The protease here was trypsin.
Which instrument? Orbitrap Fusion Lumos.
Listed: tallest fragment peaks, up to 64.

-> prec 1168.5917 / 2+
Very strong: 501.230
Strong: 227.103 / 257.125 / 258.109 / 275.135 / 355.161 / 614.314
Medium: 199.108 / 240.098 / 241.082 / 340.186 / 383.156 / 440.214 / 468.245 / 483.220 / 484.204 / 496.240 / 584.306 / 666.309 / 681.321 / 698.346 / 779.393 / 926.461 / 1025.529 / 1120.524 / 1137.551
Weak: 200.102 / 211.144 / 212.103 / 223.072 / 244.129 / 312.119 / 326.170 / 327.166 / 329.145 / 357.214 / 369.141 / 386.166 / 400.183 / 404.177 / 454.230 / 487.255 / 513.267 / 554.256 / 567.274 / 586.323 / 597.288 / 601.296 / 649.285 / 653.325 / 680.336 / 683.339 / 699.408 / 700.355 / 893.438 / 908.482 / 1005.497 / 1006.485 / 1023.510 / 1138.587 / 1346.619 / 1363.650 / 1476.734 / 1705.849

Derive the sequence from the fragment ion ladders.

A precursor at m/z 1168.5917 with charge 2+ means a neutral mass of 2335.169 Da.

y series, C-terminal end first, starting from the mass of water plus a proton (19.018):
y2 275.135: +256.117 = a gap consistent with Q + Q
y3 404.177: +129.042 = E
y4 501.230: +97.053 = P
y5 614.314: +113.084 = L/I
Subtract the last y ion from the whole peptide (MH+): 1721.86 = a stretch of undetermined residues

b ladder, read from the N-terminal end, beginning with a proton (1.007):
b2 200.102: +199.095 = perhaps A + Q (order unknown)
b3 329.145: +129.043 = E
b4 400.183: +71.038 = A
b5 513.267: +113.084 = L/I
b6 584.306: +71.039 = A
b7 698.346: +114.040 = N
b9 908.482: +210.136 = perhaps L/I + P (order unknown)
b10 1023.510: +115.028 = D
b11 1137.551: +114.041 = N
b13 1363.650: +226.099 = perhaps E + P (order unknown)
b14 1476.734: +113.084 = L/I

The complement of y 614.314 lies 246.14 from b 1476.734: perhaps F + V (order unknown)

Reading, N- to C-terminus: [199.095]EALAN[210.136]DN[226.099]L[246.14]LPE[256.117] (unresolved stretches are given as masses). Any L could be I.

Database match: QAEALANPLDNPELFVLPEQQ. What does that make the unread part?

199.095 = QA (calculated 199.096)
210.136 = PL (calculated 210.137)
226.099 = PE (calculated 226.095)
246.14 = FV (calculated 246.137)
256.117 = QQ (calculated 256.117)
Its calculated mass is 2335.170 Da, and the precursor gives 2335.169.

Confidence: very high, 99%
Annotation:
- y2+, 275.135
- y3+, 404.177
- y4+, 501.230
- y5+, 614.314
- b2+, 200.102
- b3+, 329.145
- b4+, 400.183
- b5+, 513.267
- b6+, 584.306
- b7+, 698.346
- b9+, 908.482
- b10+, 1023.510
- b11+, 1137.551
- b13+, 1363.650
- b14+, 1476.734
- y2-H2O+, 257.125
- y2-NH3+, 258.109
- y3-H2O+, 386.166
- y4-H2O+, 483.220
- y4-NH3+, 484.204
- y5-NH3+, 597.288
- b3-NH3+, 312.119
- b4-NH3+, 383.156
- b5-NH3+, 496.240
- b6-NH3+, 567.274
- b7-H2O+, 680.336
- b7-NH3+, 681.321
- b10-H2O+, 1005.497
- b10-NH3+, 1006.485
- b11-NH3+, 1120.524
- b13-NH3+, 1346.619
- b16-NH3+, 1705.849
- int. PE-CO, 199.108
- int. PL, 211.144
- int. NP, 212.103
- int. PE, 227.103
- int. PLD, 326.170
- int. PEL, 340.186
- int. PEQ, 355.161
- int. NPLD, 440.214
- int. NPEL, 454.230
- int. LPEQ, 468.245
- int. PELF, 487.255
- int. PELFV, 586.323
- int. PLDNPE, 666.309
- int. PELFVL, 699.408